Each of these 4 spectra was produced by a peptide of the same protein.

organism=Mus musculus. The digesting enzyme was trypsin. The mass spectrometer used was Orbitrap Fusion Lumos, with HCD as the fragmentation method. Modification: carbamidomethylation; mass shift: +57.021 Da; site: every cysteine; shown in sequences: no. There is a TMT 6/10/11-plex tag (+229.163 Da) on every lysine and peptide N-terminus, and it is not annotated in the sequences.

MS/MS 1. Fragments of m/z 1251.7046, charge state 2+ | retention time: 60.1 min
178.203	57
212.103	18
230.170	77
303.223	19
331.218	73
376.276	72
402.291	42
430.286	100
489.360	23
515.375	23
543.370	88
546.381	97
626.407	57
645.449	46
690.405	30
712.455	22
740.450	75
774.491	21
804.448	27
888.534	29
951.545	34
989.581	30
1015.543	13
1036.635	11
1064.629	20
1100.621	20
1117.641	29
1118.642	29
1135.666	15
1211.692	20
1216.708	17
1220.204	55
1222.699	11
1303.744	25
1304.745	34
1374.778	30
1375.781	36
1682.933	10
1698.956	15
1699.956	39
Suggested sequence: TVLM[Oxidation]NPNIASVQTNEVGLK (secure, 99%)
Fragment matches: int. NP 212.103; cleaved tag 230.170; a1 303.223; b1 331.218; y1 376.276; a2 402.291; b2 430.286; y2 489.360; a3 515.375; b3 543.370; y3 546.381; b4-CH4SO 626.407; y4 645.449; b4 690.405; b5-CH4SO 740.450; y5 774.491; b5 804.448; y6 888.534; b7-CH4SO 951.545; y7 989.581; b7 1015.543; b8-CH4SO 1064.629; y8-NH3 1100.621; y8 1117.641; y8 13C 1118.642; b9-CH4SO 1135.666; y9 1216.708; b10-CH4SO 1222.699; y10 1303.744; y10 13C 1304.745; y11 1374.778; y11 13C 1375.781; y14 1698.956

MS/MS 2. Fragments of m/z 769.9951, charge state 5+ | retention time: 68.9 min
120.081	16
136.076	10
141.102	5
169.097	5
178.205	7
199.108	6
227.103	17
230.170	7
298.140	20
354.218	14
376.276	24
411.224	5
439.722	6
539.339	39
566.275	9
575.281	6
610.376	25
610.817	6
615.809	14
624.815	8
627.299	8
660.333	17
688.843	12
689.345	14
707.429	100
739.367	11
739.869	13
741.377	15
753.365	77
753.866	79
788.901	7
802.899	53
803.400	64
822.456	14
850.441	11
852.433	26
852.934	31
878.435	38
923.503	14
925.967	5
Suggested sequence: GYSFGHPSSVAGEVVFNTGLGGYPEALTDPAYK (secure, 99%)
Fragment matches: imm(F) 120.081; imm(Y) 136.076; int. PA-CO 141.102; int. PA 169.097; int. PE-CO 199.108; int. PE 227.103; cleaved tag 230.170; int. PEA 298.140; y4 2+ 354.218; y1 376.276; int. PEAL 411.224; b6 2+ 439.722; y2 539.339; b9-H2O 2+ 566.275; b9 2+ 575.281; y3 610.376; b10-H2O 2+ 615.809; b10 2+ 624.815; int. PEALTD 627.299; b11 2+ 660.333; b12 2+ 688.843; b12 2+ 13C 689.345; y4 707.429; b5 741.377; b13 2+ 753.365; b13 2+ 13C 753.866; b14 2+ 802.899; b14 2+ 13C 803.400; y5 822.456; a6 850.441; b15 2+ 852.433; b15 2+ 13C 852.934; b6 878.435; y6 923.503; b16 2+ 925.967

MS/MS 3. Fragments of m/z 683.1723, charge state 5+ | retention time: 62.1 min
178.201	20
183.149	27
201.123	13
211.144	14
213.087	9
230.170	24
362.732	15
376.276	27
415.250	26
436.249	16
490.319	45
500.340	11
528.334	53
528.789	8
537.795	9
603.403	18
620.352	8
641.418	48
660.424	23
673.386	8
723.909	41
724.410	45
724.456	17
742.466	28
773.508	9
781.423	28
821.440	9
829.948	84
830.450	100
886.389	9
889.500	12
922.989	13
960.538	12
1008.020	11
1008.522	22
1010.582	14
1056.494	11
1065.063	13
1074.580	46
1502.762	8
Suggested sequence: GQILTM[Oxidation]ANPIIGNGGAPDTTARDELGLNK (secure, 99%)
Fragment matches: int. PI-CO 183.149; int. PI 211.144; int. PD 213.087; cleaved tag 230.170; y1 376.276; b2 415.250; y2 490.319; a3 500.340; b3 528.334; y3 603.403; b4 641.418; y4 660.424; y10 2+ 673.386; y11 2+ 723.909; y11 2+ 13C 724.410; b5-H2O 724.456; b5 742.466; y5 773.508; y12 2+ 781.423; y13-NH3 2+ 821.440; y13 2+ 829.948; y13 2+ 13C 830.450; b6 889.500; b7 960.538; y18 2+ 1008.020; y18 2+ 13C 1008.522; b8-CH4SO 1010.582; b8 1074.580

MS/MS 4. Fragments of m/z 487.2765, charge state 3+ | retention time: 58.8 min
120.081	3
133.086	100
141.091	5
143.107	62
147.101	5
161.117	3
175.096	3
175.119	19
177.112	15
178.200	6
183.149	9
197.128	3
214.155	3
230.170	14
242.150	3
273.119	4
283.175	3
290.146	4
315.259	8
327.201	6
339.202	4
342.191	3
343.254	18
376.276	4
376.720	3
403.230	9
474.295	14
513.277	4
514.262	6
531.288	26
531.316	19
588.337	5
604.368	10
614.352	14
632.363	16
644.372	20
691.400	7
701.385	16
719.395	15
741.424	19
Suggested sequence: IMGTSPLQIDR (secure, 99%)
Fragment matches: y1 175.119; int. LQ-CO 214.155; cleaved tag 230.170; int. LQ 242.150; y2-NH3 273.119; y2 290.146; a1 315.259; int. PLQ 339.202; b1 343.254; y3 403.230; b2 474.295; y4-H2O 513.277; y4-NH3 514.262; y4 531.288; b3 531.316; a4 604.368; b4-H2O 614.352; b4 632.363; y5 644.372; a5 691.400; b5-H2O 701.385; b5 719.395; y6 741.424

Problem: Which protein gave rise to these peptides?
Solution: Carbamoyl-phosphate synthase [ammonia], mitochondrial (Cps1, Q8C196).

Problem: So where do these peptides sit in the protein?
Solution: GYSFGHPSSVAGEVVFNTGLGGYPEALTDPAYK (58-90), GQILTMANPIIGNGGAPDTTARDELGLNK (91-119), TVLMNPNIASVQTNEVGLK (459-477), IMGTSPLQIDR (1075-1085).

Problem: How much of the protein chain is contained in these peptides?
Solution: Out of 1500 residues, 92; that is 6%.